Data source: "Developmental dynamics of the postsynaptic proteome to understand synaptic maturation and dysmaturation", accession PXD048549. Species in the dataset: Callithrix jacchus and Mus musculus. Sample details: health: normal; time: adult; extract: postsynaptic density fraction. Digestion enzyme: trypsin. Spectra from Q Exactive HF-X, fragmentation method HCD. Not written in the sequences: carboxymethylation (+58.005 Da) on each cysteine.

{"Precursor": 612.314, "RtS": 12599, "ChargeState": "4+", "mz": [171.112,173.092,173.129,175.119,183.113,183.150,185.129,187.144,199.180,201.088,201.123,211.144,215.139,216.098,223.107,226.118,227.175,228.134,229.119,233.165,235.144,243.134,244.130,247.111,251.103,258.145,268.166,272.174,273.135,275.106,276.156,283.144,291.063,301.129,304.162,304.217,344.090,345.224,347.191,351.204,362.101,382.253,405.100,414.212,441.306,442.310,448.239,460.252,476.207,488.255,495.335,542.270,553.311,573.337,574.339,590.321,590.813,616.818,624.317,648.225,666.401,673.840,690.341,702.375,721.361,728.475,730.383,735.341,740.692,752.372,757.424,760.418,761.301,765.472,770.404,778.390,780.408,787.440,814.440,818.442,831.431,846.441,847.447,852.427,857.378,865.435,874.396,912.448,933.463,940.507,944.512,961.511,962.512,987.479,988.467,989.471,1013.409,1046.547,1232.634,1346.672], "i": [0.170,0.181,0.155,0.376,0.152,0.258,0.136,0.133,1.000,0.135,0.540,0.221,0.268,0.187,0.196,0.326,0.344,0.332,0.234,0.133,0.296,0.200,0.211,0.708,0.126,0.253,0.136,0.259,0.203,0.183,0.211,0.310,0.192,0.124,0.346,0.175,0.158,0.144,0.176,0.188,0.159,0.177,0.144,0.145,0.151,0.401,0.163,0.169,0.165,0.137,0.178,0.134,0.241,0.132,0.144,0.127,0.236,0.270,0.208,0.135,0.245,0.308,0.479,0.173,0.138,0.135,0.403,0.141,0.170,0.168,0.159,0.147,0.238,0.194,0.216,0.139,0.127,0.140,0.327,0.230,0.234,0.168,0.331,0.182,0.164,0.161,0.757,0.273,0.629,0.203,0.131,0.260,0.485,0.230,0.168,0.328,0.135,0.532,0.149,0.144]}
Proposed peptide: ILDKCNEIINWLDKNQTAEK
Probability: 0.99
Lower-ranked matches: -
Elemental formula: C106H172N28O36S; Monoisotopic mass: 2445.2210 Da; Matched intensity: 31%; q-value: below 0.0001; Measured neutral mass: 2445.227 Da
Explained peaks: [(276.156, "y2"), (347.191, "y3"), (448.239, "y4"), (690.341, "y6"), (818.442, "y7"), (933.463, "y8"), (1046.547, "y9"), (1232.634, "y10"), (616.818, "y10++"), (1346.672, "y11"), (673.840, "y11++"), (730.383, "y12++"), (740.692, "y18+++"), (778.390, "y19+++"), (227.175, "b2"), (874.396, "b7"), (987.479, "b8"), (624.317, "b15+++"), (258.145, "y2-H2O"), (857.378, "b7-NH3"), (542.270, "b9-NH3++"), (199.180, "a2"), (414.212, "internal INW")]